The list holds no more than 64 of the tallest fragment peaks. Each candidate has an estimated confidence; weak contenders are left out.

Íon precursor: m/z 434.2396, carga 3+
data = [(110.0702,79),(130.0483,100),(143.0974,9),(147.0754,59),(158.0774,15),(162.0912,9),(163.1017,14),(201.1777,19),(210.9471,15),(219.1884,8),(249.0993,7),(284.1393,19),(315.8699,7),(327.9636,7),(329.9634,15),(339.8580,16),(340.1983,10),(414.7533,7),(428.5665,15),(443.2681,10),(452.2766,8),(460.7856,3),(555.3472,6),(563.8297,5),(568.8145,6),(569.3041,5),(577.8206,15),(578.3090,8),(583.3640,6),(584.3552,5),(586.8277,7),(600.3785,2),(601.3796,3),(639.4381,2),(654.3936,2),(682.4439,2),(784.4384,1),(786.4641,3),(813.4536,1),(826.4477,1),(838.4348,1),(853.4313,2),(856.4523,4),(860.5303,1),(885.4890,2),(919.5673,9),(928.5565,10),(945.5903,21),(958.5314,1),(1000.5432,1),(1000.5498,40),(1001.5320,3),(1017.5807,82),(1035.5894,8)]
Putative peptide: [iTRAQ8plex]-RRVEGDHQ
Estimated confidence: 60%
Measured neutral mass: 1299.697 Da
Peaks accounted for: 130.0483: y1-NH3; 1017.5807: b6; 110.0702: Imm-H; 147.0754: y1; 1000.5498: b6-NH3; 284.1393: y2; 577.8206: b7++; 428.5665: parent-NH3+++; 443.2681: b5-NH3++; 414.7533: b4-NH3++; 568.8145: b7-H2O++; 569.3041: b7-NH3++; 600.3785: b2-NH3

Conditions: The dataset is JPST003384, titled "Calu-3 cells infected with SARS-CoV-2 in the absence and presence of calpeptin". The sample comes from Homo sapiens. Cell lysate proteins digested and fractionated (apparently cation exchange, CEX fractions); 85 min LC gradient on a TripleTOF 5600. Recorded for this sample: strain: Calu-3; material: cells. The digesting enzyme was trypsin. The data come from TripleTOF 5600.